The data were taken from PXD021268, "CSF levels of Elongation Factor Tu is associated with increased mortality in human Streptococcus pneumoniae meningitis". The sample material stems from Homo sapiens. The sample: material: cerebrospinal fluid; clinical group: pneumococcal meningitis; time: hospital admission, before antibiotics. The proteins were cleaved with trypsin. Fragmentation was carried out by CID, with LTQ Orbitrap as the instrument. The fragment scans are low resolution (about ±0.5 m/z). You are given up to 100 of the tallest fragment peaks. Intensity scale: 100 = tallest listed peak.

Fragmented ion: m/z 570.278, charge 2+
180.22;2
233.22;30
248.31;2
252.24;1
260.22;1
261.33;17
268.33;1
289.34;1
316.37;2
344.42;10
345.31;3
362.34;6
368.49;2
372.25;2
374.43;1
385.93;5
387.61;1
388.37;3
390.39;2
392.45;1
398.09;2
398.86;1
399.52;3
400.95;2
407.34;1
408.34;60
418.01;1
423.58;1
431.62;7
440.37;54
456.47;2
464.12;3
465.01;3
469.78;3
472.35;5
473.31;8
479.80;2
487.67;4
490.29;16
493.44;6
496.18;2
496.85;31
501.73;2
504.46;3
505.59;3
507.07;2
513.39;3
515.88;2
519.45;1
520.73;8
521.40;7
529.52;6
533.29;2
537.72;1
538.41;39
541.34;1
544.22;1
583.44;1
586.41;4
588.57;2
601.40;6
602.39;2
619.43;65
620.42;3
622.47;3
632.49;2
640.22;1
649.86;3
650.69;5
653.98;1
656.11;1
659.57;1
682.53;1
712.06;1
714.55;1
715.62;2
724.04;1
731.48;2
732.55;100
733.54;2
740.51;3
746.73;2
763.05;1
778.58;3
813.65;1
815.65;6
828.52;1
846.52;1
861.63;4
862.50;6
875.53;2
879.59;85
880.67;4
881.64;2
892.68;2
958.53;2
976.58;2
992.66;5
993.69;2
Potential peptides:
1. FLM[+15.9949]IEQNTK, probability 99%
Mods: oxidation on M3
Calculated monoisotopic mass: 1138.5692 Da
Explained intensity: 73%
Bonds covered: 6 of 8
Protein: Alpha-1-antitrypsin (SERPINA1, P01009)
Organism: Homo sapiens
Precursor neutral mass: 1138.541 Da
Specificity: one end was not made by the enzyme
Order taken from the database: N7-K9
Fragment ions: 233.22 = a2; 261.33 = b2; 344.42 = y3-H2O; 362.34 = y3; 408.34 = b3; 440.37 = y7^2; 472.35 = y4-H2O; 473.31 = y4-NH3; 490.29 = y4; 493.44 = a4; 496.85 = y8^2; 521.40 = b4; 601.40 = y5-H2O; 619.43 = y5; 620.42 = y5 13C; 622.47 = a5; 732.55 = y6; 733.54 = y6 13C; 778.58 = b6; 861.63 = y7-H2O; 862.50 = y7-NH3; 879.59 = y7; 880.67 = y7 13C; 992.66 = y8